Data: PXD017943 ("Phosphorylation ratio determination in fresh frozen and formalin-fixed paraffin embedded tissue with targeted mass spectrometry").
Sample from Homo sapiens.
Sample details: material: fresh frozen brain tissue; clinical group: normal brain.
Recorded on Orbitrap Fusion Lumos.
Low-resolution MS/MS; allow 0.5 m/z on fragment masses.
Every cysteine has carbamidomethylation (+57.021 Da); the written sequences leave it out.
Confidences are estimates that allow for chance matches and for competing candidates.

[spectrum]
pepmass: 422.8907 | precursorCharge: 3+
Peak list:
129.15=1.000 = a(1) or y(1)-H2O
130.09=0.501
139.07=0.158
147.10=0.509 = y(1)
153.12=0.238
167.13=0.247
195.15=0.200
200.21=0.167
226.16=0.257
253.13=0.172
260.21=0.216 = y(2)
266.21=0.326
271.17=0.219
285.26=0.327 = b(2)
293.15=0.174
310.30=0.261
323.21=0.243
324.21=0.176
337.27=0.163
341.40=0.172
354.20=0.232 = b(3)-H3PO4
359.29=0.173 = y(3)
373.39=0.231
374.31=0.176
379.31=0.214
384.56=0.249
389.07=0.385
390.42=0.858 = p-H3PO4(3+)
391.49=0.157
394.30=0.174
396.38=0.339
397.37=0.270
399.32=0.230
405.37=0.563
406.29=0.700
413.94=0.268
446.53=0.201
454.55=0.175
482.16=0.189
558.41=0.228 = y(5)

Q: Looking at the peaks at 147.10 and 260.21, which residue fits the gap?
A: With a residue mass of 113.08, leucine or isoleucine (L/I) matches the gap of 113.11.

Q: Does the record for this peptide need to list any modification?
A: Yes. Mods: phosphorylation on S3.

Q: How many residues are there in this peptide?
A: It has 10 residues.

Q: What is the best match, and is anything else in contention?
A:
* RKS[+79.9663]QEAQVLK - 0.99

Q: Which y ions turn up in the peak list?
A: y1, y2, y3 and y5.

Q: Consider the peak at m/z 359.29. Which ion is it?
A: Ion: y(3). m/z: 359.29. Corresponds to the last 3 residues (VLK), charge 1+.

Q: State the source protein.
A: Stathmin-2 (STMN2, Q93045), residues 95 to 104.

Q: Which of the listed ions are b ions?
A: b2.